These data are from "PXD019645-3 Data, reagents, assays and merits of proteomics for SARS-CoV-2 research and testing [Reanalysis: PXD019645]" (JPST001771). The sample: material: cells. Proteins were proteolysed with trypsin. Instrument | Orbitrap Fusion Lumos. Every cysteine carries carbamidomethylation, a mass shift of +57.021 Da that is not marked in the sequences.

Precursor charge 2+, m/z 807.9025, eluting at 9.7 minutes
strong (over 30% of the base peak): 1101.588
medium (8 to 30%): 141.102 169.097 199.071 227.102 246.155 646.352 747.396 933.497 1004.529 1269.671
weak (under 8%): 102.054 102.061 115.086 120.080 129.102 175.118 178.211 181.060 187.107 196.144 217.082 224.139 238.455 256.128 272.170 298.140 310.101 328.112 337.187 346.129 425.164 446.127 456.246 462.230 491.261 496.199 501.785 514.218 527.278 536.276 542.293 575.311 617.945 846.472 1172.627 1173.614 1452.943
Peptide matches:
- ESEPAPASVTALTDAR (99%)
PTMs: none
Chemical formula: C67H111N19O27
Precursor mass error: +0.5 ppm
Share of listed intensity explained: 88%
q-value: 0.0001
Order taken from the database: E1-S2, T13-D14
Marked peaks: 1101.588 y11, 747.396 y7, 1269.671 y13, 246.155 y2, 933.497 y9, 169.097 internal PA, 1004.529 y10, 141.102 internal PA-CO, 199.071 b2-H2O, 227.102 internal EP, 646.352 y6, 846.472 y8, 102.054 a1, 337.187 internal PAPA, 1172.627 y12, 425.164 b4-H2O, 256.128 internal PAS, 575.311 y5, 328.112 b3-H2O, 542.293 y11-H2O++, 175.118 y1, 462.230 y4, 346.129 b3, 298.140 internal EPA, 217.082 b2, 514.218 b5, 187.107 internal SV, 527.278 internal PASVTA, 496.199 b5-H2O, 456.246 internal PASVT